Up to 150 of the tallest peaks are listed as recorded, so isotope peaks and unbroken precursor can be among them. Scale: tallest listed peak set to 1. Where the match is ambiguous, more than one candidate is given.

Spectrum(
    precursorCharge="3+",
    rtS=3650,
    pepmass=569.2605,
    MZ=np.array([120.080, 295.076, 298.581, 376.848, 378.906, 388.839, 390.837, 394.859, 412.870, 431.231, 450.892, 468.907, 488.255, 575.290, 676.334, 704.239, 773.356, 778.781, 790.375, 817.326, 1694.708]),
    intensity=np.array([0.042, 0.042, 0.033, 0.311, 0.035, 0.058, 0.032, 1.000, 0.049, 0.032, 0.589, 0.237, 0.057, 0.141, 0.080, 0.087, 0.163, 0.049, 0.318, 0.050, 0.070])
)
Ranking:
1) M[Oxidation]M[Oxidation]FFDLVNTSNQAR (confidence 0.99)
Mods: oxidation on M1 and oxidation on M2
Formula: C72H112N20O24S2
Calculated monoisotopic mass: 1704.7600 Da
Error: -0.2 ppm
Bond coverage: 7 of 13
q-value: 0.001
Neutral mass: 1704.760 Da
Labelled peaks:
imm. F	120.080
b2	295.076
y4	488.255
y5	575.290
y6	676.334
b5	704.239
y7-NH3	773.356
y7	790.375
b6	817.326

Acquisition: Derived from Paramecium tetraurelia. The protease used was trypsin. Instrument = timsTOF Pro 2.